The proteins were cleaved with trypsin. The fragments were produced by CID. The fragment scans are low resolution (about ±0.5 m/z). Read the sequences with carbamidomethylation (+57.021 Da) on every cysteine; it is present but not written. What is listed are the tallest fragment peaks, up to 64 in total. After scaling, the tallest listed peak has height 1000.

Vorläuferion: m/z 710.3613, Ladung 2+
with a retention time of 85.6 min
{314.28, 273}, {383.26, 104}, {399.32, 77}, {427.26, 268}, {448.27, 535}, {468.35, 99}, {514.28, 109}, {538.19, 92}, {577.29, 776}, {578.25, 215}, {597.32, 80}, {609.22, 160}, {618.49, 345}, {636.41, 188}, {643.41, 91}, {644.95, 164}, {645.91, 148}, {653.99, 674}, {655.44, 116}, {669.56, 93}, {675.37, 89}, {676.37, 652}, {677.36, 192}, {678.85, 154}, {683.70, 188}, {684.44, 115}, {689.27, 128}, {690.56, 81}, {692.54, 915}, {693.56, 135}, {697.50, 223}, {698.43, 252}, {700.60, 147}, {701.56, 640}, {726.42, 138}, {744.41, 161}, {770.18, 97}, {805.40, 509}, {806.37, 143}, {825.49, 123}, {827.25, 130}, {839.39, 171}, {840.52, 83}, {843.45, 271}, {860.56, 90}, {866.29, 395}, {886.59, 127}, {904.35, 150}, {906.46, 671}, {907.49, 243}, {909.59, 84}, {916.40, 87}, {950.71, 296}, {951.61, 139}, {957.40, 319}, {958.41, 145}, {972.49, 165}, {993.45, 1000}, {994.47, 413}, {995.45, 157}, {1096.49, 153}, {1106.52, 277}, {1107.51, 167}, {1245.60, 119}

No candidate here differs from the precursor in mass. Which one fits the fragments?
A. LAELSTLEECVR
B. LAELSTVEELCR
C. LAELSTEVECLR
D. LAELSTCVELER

LAELSTEVECLR, candidate C. Matched b and y ions: 11 for A, 14 for B, 16 for C and 11 for D.

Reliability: firm
Peak annotations: 314.28 [b3], 399.32 [a4], 427.26 [b4], 448.27 [y3], 514.28 [b5], 577.29 [y4], 578.25 [y4 isotope], 597.32 [b6-H2O], 618.49 [y10++], 653.99 [y11++], 676.37 [y5], 677.36 [y5 isotope], 701.56 [parent-H2O++], 726.42 [b7-H2O], 744.41 [b7], 805.40 [y6], 806.37 [y6 isotope], 825.49 [b8-H2O], 843.45 [b8], 906.46 [y7], 907.49 [y7 isotope], 972.49 [b9], 993.45 [y8], 994.47 [y8 isotope], 1106.52 [y9], 1107.51 [y9 isotope], 1245.60 [b11]